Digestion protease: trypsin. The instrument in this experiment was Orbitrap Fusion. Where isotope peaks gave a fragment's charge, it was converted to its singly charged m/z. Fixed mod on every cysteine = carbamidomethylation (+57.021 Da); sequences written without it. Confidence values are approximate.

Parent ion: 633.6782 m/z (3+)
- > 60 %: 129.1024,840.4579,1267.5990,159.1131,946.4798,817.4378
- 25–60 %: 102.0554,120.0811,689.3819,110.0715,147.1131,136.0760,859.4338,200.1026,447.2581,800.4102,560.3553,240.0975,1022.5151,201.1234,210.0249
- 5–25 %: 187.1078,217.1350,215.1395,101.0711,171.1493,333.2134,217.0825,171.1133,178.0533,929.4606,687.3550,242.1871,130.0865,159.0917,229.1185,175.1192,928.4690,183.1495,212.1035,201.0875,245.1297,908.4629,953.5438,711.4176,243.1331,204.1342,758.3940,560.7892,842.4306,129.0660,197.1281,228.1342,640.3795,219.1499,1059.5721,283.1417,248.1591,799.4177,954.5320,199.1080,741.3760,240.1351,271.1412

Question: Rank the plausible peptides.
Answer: LKAQAQAEIEQELNSVK (99%)

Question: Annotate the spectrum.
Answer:
ion	m/z
y1 +K	147.1131
y3 +SV	333.2134
y4 +N	447.2581
y6 +EL	689.3819
y7 +Q	817.4378
y8 +E	946.4798
y9 +I	1059.5721
b2 +LK	242.1871
b6	640.3795
b7 +A	711.4176
b8 +E	840.4579
b9 +I	953.5438
y1-H2O	129.1024
y1-NH3	130.0865
y7-NH3	800.4102
y8-H2O	928.4690
y8-NH3	929.4606
int. AQA	271.1412
imm(Q)	101.0711
imm(E)	102.0554

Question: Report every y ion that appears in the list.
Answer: y1, y3, y4, y6, y7, y8 and y9.